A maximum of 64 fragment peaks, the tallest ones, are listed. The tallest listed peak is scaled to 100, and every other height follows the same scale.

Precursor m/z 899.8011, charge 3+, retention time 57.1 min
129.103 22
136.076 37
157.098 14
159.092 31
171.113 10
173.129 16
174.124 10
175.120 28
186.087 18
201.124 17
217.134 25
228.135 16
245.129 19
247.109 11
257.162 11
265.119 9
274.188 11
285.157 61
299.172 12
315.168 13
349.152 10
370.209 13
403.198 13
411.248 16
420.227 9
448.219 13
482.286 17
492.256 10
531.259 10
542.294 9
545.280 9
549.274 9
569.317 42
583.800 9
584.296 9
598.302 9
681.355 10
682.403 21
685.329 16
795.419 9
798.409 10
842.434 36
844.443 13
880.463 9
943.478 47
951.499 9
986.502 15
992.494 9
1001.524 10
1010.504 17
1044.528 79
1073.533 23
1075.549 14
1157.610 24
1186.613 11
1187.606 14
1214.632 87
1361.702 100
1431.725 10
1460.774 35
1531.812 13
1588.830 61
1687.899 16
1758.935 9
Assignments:
m/z 175.120: y1 +R
m/z 274.188: y2 +V
m/z 411.248: y3 +H
m/z 482.286: y4 +A
m/z 569.317: y5 +S
m/z 682.403: y6 +I
m/z 842.434: y7 +C(cam)
m/z 943.478: y8 +T
m/z 1044.528: y9 +T
m/z 1157.610: y10 +L
m/z 1214.632: y11 +G
m/z 1361.702: y12 +F
m/z 681.355: y12++
m/z 1460.774: y13 +V
m/z 1531.812: y14 +A
m/z 1588.830: y15 +G
m/z 1687.899: y16 +V
m/z 1758.935: y17 +A
m/z 157.098: b2 +VG
m/z 285.157: b3 +Q
m/z 448.219: b4 +Y
m/z 549.274: b5 +T
m/z 1010.504: b10
m/z 531.259: b5-H2O
m/z 992.494: b10-H2O
m/z 129.103: a2
m/z 257.162: a3
m/z 420.227: a4
m/z 171.113: internal-AV
m/z 173.129: internal-IS-CO
m/z 186.087: internal-GQ
m/z 201.124: internal-IS
m/z 228.135: internal-AVG
m/z 247.109: internal-YT-H2O
m/z 265.119: internal-YT
m/z 299.172: internal-AAVG
m/z 315.168: internal-TAAA
m/z 349.152: internal-GQY
m/z 136.076: Imm-Y
Best candidate: VGQYTFTAAAVGAVFGLTTC(cam)ISAHVR [99%]
Theoretical neutral mass: 2696.3745 Da
Backbone bonds with an ion: 21 of 25
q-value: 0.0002
Protein's organism: Homo sapiens

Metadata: The sample is from Homo sapiens. Sample details: material: lens fiber cells; extract: urea-soluble fraction. Proteolytic enzyme: trypsin. The instrument was Q Exactive, and the fragmentation method was HCD.